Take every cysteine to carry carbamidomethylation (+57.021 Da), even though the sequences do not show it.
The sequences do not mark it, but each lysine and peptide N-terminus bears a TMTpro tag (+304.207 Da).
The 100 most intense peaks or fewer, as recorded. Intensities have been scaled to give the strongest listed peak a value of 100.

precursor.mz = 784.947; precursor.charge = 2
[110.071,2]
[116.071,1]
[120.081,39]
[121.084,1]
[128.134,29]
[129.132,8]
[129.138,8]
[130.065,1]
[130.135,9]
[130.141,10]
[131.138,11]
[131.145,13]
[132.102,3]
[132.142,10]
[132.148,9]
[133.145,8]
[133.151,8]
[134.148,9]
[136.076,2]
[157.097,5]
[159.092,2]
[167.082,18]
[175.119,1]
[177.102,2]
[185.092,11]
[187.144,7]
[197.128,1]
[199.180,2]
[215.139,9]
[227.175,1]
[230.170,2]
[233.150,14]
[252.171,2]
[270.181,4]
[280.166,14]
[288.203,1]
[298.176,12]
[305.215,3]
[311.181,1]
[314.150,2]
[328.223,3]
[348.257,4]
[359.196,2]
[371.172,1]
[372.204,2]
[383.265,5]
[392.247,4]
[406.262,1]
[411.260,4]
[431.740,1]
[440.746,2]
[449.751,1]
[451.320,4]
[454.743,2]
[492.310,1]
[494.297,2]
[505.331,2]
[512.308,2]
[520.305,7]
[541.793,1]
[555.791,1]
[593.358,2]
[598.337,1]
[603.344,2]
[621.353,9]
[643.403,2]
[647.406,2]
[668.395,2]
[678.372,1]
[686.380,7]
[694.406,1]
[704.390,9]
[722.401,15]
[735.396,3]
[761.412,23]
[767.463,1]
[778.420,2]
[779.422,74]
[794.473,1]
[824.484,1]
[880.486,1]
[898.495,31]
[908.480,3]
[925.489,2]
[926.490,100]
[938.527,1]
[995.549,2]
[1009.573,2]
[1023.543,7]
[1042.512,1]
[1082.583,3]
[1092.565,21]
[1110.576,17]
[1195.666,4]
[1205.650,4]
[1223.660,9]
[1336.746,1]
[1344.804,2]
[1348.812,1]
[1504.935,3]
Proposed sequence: SQTTGFPSLITI (prob. 0.99)
Molecular formula: C65[13C]7H118N14[15N]2O22; Calculated mass: 1567.8782 Da; Cleavage: one end was not made by the enzyme
Interpreted peaks: 926.490 (b6), 779.422 (b5), 120.081 (imm. F), 898.495 (a6), 128.134 (reporter ion), 761.412 (b5-18), 1092.565 (b8-18), 167.082 (internal PS-18), 1110.576 (b8), 722.401 (b4), 233.150 (y2), 280.166 (internal PSL-18), 131.145 (reporter ion), 298.176 (internal PSL), 131.138 (reporter ion), 185.092 (internal PS), 132.142 (reporter ion), 130.141 (reporter ion), 621.353 (b3), 132.148 (reporter ion), 134.148 (reporter ion), 130.135 (reporter ion), 1223.660 (b9), 215.139 (y2-18), 704.390 (b4-18), 129.138 (reporter ion), 133.145 (reporter ion), 133.151 (reporter ion), 129.132 (reporter ion), 520.305 (b2), 1023.543 (b7), 157.097 (internal PS-28), 1205.650 (b9-18), 392.247 (b1), 1195.666 (a9), 411.260 (internal PSLI), 908.480 (b6-18), 1082.583 (a8), 305.215 (cleaved tag), 328.223 (y3-18), 643.403 (y6), 603.344 (b3-18), 199.180 (internal LI-28), 512.308 (internal PSLIT), 593.358 (a3), 995.549 (a7), 694.406 (a4), 1336.746 (b10), 227.175 (internal LI), 121.084 (imm. F M+1), 492.310 (a2)

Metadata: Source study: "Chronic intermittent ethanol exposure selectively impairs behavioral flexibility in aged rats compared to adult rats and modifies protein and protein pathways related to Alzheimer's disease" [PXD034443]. Sample organism: Rattus norvegicus. Conditions of this sample: material: hippocampus; time: aged (70 weeks old at start); tmt mix: ethanol gavage and water gavage rats; fraction: 10. The proteins had been digested by trypsin. These spectra were measured on Q Exactive HF.